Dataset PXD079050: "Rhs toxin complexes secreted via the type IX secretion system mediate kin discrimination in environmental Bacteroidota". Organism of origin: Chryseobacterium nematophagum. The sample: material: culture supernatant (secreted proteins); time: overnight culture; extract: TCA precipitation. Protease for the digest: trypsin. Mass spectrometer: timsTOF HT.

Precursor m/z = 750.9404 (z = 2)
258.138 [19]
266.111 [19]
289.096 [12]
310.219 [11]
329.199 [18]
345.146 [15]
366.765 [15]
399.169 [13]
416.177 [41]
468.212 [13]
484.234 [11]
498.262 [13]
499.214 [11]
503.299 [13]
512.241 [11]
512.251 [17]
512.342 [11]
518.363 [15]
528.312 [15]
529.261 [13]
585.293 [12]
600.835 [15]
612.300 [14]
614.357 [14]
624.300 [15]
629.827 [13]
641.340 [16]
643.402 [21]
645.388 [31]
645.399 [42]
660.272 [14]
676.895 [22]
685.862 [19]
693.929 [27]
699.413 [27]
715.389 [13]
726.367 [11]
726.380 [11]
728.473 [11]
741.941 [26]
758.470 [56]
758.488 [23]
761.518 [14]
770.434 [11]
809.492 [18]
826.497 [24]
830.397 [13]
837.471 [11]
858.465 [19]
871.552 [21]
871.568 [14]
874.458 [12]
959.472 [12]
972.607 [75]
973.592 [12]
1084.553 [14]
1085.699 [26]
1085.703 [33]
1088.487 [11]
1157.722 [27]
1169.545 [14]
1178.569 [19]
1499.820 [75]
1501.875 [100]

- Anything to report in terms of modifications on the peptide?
  Negative.

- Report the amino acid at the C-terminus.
  Lysine, written K.

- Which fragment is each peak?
  b3+ (345.146), b4+ (416.177), b5-NH3+ (512.241), b5+ (529.261), b6-H2O+ (612.300), y12++ (643.402), y6+ (645.388), b7-NH3+ (726.367), parent-H2O++ (741.941), y7+ (758.470), y8+ (871.568), y9+ (972.607), y10+ (1085.699)

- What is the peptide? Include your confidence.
  1) NTEALTIIEKGLAK (prob. 0.99)

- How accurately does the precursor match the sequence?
  Calc. m/z 750.9352, error +6.9 ppm.

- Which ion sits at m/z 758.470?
  mz=758.470; ion=y7+; description=the last 7 residues (IEKGLAK), charge 1+